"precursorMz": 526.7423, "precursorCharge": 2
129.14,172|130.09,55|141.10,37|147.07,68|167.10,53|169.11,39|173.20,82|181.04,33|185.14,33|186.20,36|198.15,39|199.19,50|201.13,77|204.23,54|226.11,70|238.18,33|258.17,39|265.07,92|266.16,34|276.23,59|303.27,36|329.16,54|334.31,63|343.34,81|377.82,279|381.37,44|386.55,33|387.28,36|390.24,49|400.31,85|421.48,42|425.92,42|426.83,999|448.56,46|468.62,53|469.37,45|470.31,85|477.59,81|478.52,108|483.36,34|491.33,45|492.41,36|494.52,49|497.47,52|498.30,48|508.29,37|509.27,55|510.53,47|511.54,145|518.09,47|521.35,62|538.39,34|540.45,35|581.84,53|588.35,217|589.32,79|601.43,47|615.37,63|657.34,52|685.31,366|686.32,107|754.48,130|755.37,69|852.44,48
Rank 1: no peptide assigned
Observed mass: 1051.470 Da

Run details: Sample from Homo sapiens. Sample details: material: fresh frozen brain tissue; clinical group: normal brain. The mass spectrometer used for acquisition was Orbitrap Fusion Lumos. Low-resolution MS/MS; allow 0.5 m/z on fragment masses.